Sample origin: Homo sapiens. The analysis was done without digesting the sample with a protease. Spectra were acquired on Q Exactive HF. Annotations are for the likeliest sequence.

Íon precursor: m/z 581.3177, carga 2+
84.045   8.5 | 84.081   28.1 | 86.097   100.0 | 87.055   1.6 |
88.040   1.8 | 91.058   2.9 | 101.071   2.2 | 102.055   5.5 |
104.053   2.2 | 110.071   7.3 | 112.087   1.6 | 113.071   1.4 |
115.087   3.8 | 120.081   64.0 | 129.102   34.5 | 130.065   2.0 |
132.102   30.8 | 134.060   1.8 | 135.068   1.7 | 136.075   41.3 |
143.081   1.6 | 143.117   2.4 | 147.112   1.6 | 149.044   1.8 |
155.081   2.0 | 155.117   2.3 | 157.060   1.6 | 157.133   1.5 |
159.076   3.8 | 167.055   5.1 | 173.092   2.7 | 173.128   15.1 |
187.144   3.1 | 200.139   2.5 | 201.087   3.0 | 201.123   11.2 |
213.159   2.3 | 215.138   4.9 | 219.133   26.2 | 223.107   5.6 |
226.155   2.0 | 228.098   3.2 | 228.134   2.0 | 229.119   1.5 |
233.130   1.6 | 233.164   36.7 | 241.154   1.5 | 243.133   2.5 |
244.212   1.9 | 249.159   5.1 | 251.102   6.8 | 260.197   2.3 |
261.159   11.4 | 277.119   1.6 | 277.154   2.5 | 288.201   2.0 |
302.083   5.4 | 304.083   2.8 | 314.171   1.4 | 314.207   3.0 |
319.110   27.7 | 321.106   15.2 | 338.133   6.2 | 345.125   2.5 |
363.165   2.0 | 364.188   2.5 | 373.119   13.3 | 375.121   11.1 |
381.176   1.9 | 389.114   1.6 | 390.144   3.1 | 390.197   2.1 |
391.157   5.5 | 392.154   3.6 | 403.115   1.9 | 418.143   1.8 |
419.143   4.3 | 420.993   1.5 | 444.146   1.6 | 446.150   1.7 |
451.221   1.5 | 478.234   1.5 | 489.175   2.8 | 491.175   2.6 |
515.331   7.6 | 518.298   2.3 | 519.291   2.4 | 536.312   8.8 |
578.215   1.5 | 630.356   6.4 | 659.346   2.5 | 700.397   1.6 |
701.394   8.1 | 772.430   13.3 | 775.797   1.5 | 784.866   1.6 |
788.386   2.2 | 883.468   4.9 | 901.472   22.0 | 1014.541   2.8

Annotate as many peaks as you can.
132.102,y1
288.201,y2
515.331,y4
630.356,y5
701.394,y6
772.430,y7
901.472,y8
261.159,b2
390.197,b3
883.468,y8-18
233.164,a2
115.087,int AA-28
143.081,int AA
173.092,int EA-28
200.139,int NL-28
201.087,int EA
215.138,int LE-28
228.134,int NL
243.133,int LE
314.171,int LEA
84.045,immonium E-18
86.097,immonium L/I
87.055,immonium N
88.040,immonium D
102.055,immonium E
112.087,immonium R-17
120.081,immonium F

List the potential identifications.
FLEAADNLRL
Confidence: 99%

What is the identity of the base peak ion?
The peak at m/z 86.097 is immonium L/I: the immonium ion of leucine or isoleucine.